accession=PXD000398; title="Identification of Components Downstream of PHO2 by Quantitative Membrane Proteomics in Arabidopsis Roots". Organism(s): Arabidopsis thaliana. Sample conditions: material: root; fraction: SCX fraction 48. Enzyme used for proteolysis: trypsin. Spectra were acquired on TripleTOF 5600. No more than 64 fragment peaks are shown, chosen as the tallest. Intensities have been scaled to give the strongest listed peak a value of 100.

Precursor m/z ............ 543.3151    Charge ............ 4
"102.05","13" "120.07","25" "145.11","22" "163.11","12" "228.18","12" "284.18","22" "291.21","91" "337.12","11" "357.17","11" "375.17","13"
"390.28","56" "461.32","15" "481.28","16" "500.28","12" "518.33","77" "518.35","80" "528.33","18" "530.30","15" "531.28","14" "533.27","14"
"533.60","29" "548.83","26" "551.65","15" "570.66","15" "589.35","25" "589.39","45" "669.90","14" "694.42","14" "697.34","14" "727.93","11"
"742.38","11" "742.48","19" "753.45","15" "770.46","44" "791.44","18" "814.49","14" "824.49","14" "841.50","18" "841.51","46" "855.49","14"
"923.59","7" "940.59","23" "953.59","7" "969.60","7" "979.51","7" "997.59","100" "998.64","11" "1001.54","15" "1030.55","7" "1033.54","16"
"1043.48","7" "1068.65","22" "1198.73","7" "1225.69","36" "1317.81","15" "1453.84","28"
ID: (+144.10)-RLNLEAVGVELDQAGAVK(+144.10)
Match probability: 0.99
Other candidates: none found
Chemical formula: C89[13C]6H164N26[15N]2O29 | Theoretical neutral mass: 2169.2361 Da | Precursor mass error: -2.2 ppm | Matched intensity: 43%
Assigned peaks:
- b8, 997.59
- y4, 518.33
- y2, 390.28
- y5, 589.39
- b5, 770.46
- b10, 1225.69
- b12, 1453.84
- b9 2+, 548.83
- b7, 940.59
- cleaved tag, 145.11
- b13 2+, 791.44
- b6, 841.50
- y3, 461.32
- b5-NH3, 753.45
- b11 2+, 669.90
- immonium E, 102.05
- a8, 969.60